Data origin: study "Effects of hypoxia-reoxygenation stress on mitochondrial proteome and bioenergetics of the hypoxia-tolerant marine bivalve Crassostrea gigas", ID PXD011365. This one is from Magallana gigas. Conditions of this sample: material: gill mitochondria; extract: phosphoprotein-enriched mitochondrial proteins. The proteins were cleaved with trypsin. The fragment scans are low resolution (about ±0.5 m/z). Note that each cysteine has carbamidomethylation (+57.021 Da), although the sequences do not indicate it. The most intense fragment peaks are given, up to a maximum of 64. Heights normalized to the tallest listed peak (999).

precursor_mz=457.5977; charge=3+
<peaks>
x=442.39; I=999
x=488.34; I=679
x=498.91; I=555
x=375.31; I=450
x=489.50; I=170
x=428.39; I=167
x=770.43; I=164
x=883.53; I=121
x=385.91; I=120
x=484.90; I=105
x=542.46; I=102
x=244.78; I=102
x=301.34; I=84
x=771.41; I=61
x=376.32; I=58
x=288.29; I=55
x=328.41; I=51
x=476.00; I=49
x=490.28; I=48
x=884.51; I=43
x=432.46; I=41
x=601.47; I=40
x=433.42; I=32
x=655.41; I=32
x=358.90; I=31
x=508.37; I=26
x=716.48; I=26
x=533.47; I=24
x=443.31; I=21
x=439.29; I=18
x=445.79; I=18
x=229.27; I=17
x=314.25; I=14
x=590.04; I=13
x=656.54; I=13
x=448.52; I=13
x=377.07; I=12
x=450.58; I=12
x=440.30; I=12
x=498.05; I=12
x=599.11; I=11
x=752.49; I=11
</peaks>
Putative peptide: LHTGVFDIISLR - near certain
PTMs: none
Elemental formula: C63H103N17O17
Monoisotopic mass: 1369.7718 Da
Precursor error: -0.4 ppm
Matched intensity: 87%
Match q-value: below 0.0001
Identified fragments: {"244.78": "y4(2+)", "288.29": "y2", "301.34": "y5(2+)", "328.41": "b6(2+)", "358.90": "y6(2+)", "375.31": "y3", "376.32": "y3 isotope", "385.91": "b7(2+)", "432.46": "y7(2+)", "442.39": "b8(2+)", "488.34": "y4", "489.50": "y4 isotope", "498.91": "b9(2+)", "508.37": "b5", "533.47": "b10-H2O(2+)", "542.46": "b10(2+)", "601.47": "y5", "655.41": "b6", "656.54": "b6 isotope", "716.48": "y6", "770.43": "b7", "771.41": "b7 isotope", "883.53": "b8", "884.51": "b8 isotope"}